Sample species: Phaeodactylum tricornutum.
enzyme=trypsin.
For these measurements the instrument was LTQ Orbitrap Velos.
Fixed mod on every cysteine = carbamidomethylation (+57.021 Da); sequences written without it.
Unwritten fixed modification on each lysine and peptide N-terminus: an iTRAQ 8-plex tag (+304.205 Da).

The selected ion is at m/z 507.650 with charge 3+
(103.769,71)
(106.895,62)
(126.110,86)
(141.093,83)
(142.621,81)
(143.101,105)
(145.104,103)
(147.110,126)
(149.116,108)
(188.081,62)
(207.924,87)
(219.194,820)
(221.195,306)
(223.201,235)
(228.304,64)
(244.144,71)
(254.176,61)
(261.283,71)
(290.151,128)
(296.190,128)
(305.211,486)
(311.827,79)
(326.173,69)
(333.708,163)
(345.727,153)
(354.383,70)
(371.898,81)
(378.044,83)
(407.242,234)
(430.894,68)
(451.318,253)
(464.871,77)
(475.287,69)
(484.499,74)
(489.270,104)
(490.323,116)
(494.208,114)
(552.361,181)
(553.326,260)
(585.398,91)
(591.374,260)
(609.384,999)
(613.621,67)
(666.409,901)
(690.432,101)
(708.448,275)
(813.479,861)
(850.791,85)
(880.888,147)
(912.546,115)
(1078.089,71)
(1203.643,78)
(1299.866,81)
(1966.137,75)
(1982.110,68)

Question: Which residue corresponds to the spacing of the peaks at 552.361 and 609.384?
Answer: They sit 57.023 apart, and that matches glycine (G) (residue mass 57.021).

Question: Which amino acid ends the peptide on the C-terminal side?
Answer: Lysine, written K.

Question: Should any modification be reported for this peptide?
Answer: No, none to report.

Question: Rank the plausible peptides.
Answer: TFLFVGTK [99%]

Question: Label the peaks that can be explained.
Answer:
m/z 296.19: y3-H2O++
m/z 305.21: tag ion
m/z 345.73: y4-H2O++
m/z 451.32: y1
m/z 552.36: y2
m/z 553.33: b2
m/z 591.37: y3-H2O
m/z 609.38: y3
m/z 666.41: b3
m/z 708.45: y4
m/z 813.48: b4
m/z 912.55: b5

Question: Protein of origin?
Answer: Small ribosomal subunit protein uS2c (rps2, A0T0E0), residues 66 to 73.

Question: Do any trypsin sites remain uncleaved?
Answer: Missed cleavages: none.